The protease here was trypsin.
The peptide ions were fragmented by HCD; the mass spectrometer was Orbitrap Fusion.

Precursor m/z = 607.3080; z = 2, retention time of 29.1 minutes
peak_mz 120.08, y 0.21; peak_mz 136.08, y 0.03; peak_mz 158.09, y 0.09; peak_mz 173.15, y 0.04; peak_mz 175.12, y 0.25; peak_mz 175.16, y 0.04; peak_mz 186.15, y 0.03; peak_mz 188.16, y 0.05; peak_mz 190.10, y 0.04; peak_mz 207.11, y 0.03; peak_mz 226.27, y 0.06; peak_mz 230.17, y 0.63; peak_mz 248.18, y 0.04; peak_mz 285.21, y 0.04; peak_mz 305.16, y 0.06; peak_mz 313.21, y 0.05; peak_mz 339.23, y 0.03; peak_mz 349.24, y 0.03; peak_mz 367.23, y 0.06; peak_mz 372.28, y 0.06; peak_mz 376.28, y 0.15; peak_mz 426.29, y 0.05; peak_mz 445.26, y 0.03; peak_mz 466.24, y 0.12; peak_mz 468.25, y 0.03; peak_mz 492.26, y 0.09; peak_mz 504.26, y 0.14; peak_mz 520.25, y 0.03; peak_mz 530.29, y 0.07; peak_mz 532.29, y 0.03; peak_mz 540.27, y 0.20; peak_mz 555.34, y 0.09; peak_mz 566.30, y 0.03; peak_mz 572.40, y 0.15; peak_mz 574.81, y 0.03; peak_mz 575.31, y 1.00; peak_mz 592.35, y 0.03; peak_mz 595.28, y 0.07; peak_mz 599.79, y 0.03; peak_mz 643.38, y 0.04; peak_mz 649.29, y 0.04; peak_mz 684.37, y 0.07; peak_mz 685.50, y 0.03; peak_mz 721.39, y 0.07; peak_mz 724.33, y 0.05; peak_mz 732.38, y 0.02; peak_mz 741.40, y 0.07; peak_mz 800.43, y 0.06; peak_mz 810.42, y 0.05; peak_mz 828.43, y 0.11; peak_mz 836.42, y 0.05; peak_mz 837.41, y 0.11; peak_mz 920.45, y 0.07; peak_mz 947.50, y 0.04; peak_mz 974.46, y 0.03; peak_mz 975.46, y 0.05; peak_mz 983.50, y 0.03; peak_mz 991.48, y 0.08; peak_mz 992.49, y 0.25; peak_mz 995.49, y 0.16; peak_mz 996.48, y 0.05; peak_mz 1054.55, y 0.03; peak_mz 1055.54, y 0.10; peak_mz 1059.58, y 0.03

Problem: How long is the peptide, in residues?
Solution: Number of residues: 8.

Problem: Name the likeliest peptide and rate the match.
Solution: (tmt)-M(ox)LEEGSFR [near certain, 99%]

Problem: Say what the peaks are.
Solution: 175.12 y1 +R; 466.24 y4 +GSF; 595.28 y5 +E; 724.33 y6 +E; 837.41 y7 +L; 158.09 y1-NH3; 305.16 y2-NH3; 426.29 b2-CH4SO; 555.34 b3-CH4SO; 684.37 b4-CH4SO; 741.40 b5-CH4SO; 828.43 b6-CH4SO; 575.31 precursor-CH4SO++; 120.08 imm. F; 230.17 whole tag